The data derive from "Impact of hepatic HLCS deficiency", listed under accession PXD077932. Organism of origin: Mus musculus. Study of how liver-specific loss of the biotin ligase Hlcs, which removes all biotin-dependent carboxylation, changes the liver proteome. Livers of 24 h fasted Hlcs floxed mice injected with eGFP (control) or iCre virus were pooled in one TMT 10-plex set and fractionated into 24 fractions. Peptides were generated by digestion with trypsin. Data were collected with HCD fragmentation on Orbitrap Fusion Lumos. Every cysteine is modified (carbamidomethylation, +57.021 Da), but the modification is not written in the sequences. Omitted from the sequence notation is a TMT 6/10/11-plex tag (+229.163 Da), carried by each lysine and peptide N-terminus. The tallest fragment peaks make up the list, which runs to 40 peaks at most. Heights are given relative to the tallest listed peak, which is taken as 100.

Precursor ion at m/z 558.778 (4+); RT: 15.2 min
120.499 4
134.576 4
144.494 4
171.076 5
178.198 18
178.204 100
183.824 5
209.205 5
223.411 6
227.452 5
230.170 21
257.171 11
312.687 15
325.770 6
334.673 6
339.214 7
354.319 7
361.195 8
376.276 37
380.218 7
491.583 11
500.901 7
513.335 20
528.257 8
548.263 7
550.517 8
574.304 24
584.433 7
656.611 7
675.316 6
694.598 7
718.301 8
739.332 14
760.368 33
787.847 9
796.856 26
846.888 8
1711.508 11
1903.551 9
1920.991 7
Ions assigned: {"intact tag": 230.170, "y2^2": 257.171, "y3-NH3^2": 312.687, "y1": 376.276, "y10^3": 491.583, "y2": 513.335, "b3": 574.304, "b11^2": 739.332, "b5": 760.368, "b12-NH3^2": 787.847}
Best hit: TQDADERDSTENQHK [good]
Modifications: only the fixed ones | Molecular formula: C84[13C]8H148N26[15N]2O36 | Monoisotopic mass: 2231.0820 Da | Bonds covered: 5 of 14 | From protein: Ubiquitin carboxyl-terminal hydrolase 8 (Usp8, Q80U87) | Protein's organism: Mus musculus | Order not fixed by the main ion series: T1-D3, A4-D5, E6-E11, N12-Q13